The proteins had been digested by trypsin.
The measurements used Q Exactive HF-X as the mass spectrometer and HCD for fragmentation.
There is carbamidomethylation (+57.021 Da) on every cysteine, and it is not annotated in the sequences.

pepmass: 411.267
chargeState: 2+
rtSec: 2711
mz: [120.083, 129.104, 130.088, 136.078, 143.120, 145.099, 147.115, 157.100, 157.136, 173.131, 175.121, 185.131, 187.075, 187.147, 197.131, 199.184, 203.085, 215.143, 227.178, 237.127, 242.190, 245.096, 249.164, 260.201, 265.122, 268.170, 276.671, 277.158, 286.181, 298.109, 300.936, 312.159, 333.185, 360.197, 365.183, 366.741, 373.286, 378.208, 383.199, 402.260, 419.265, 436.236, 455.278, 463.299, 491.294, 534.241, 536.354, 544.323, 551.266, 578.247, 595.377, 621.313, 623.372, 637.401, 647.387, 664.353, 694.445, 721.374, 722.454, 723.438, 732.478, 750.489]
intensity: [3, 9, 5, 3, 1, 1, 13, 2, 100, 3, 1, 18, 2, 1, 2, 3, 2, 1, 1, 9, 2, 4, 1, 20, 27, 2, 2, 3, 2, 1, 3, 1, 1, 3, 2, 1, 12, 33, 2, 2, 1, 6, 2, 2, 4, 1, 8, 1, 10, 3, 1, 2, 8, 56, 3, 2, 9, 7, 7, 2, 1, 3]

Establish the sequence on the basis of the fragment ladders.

Precursor m/z 411.267, charge 2+, neutral mass 820.519 Da.

y ladder, read from the C-terminal end, beginning with water plus a proton (19.018):
y1 147.115: +128.097 = K
y2 260.201: +113.086 = L/I
y3 373.286: +113.085 = L/I
y4 536.354: +163.068 = Y
y5 637.401: +101.047 = T
y6 750.489: +113.088 = L/I
Delta (MH+ - last y): 71.04 = A

b fragments, read from the N-terminus, starting with one proton (1.007):
b2 185.131: +184.124 = a gap consistent with A + L/I
b3 286.181: +101.050 = T

AITYLIK, calculated mass 820.506 Da, is the peptide that was matched. Note that the steps do not separate L from I.

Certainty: secure
Peak annotations: y1 = 147.115; y2 = 260.201; y3 = 373.286; y4 = 536.354; y5 = 637.401; y6 = 750.489; b2 = 185.131; b3 = 286.181; y1-H2O = 129.104; y1-NH3 = 130.088; y2-H2O = 242.190; y6-H2O = 732.478; y6-H2O^2+ = 366.741; b3-H2O = 268.170; b5-H2O = 544.323; a2 = 157.136; parent-H2O^2+ = 402.260; internal IT-CO = 187.147; internal IT-H2O = 197.131; internal LI-CO = 199.184; internal IT = 215.143; internal LI = 227.178; internal TY-CO = 237.127; internal YL-CO = 249.164; internal TY = 265.122; internal YL = 277.158; internal ITY-H2O = 360.197; internal ITY = 378.208; internal ITYL = 491.294; imm. Y = 136.078